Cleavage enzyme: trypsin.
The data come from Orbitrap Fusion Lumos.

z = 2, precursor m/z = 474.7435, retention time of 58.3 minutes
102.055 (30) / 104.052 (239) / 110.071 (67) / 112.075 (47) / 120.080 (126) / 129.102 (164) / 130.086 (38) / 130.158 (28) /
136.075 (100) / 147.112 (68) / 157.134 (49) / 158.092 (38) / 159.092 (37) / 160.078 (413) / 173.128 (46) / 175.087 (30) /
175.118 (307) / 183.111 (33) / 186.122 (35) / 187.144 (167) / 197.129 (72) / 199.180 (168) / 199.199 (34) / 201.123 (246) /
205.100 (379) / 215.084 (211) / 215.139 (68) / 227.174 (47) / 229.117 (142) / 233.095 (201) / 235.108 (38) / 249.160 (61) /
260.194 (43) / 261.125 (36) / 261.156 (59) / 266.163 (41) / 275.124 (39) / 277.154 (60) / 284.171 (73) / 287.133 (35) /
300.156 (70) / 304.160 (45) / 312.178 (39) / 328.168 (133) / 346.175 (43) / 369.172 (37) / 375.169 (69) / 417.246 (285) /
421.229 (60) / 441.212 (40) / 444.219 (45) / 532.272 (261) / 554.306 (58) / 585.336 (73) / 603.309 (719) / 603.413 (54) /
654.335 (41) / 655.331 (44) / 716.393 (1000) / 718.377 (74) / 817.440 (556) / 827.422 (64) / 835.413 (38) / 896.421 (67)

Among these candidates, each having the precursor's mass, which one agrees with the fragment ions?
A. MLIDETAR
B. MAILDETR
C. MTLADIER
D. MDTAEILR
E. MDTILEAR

C

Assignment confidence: 99%
Marked peaks:
y6 716.393
y5 603.309
y7 817.440
a2 205.100
y1 175.118
y3 417.246
y4 532.272
int DI-CO 201.123
imm(M) 104.052
b2-H2O 215.084
b2 233.095
int TL-CO 187.144
int DI 229.117
b3-H2O 328.168
int TL-H2O 197.129
int LAD 300.156
int TL 215.139
y2 304.160
b3 346.175
y1-NH3 158.092
y2-NH3 287.133
imm(E) 102.055